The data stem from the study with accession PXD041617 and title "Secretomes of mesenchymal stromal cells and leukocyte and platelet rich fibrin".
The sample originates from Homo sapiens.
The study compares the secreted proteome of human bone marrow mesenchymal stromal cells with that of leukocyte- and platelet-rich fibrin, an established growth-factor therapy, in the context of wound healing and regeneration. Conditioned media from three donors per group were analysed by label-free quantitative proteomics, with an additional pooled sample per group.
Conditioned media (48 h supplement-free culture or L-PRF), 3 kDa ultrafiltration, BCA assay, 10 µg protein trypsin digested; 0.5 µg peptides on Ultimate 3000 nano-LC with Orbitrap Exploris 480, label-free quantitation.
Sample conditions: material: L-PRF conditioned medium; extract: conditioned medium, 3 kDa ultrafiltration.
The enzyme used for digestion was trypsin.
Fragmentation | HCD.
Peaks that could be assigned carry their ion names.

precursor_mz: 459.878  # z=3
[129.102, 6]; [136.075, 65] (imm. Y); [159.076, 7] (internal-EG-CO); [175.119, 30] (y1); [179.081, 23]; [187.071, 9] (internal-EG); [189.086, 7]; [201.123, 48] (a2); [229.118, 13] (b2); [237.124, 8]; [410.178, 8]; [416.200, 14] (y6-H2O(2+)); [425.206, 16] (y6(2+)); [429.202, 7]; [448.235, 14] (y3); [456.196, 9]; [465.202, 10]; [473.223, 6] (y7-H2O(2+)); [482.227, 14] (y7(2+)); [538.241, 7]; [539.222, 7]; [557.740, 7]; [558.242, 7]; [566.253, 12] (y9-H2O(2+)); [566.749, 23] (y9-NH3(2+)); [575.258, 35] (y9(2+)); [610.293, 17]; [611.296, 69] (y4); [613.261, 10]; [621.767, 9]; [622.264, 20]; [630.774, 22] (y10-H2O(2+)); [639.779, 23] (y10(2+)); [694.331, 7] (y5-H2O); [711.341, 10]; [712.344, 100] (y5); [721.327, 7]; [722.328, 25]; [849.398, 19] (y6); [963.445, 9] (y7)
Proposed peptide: VEGENHTYC(cam)IR
ID confidence: 99%
Modified residues: carbamidomethylation on C9
Chemical formula: C57H88N18O20S
Theoretical neutral mass: 1376.6143 Da
Matched intensity: 73%
Bond coverage: 8 of 10
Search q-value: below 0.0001
Stretches of unproven order: G3-E4, C9-I10